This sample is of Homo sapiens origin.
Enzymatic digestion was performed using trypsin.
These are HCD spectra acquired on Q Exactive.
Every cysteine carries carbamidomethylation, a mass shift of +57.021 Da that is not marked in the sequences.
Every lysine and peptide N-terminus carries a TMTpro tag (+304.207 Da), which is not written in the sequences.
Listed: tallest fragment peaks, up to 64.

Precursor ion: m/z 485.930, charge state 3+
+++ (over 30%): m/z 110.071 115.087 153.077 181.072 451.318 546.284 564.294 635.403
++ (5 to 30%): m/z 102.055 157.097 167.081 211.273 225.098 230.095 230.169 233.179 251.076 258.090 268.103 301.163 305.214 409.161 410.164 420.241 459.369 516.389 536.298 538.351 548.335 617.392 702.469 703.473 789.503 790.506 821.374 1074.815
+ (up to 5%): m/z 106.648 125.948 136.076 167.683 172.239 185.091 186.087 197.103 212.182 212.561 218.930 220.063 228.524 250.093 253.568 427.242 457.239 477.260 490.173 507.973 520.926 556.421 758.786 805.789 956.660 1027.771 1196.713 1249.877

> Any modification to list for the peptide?
No modification to report.

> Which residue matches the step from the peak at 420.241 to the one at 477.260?
Here the gap is 57.019, a match for glycine (G) with its residue mass of 57.021.

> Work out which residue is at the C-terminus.
It is lysine (K).

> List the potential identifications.
DGSPCPSK [high]

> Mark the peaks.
{"tag ion": 305.214, "b1+": 420.241, "y1+": 451.318, "b2+": 477.260, "a3+": 536.298, "y2+": 538.351, "b3-H2O+": 546.284, "b3+": 564.294, "y3-H2O+": 617.392, "y3+": 635.403, "b5+": 821.374}

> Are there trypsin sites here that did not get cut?
None.

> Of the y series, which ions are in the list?
y1, y2 and y3.

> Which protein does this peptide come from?
Cation-independent mannose-6-phosphate receptor (IGF2R, P11717), residues 1594 to 1601.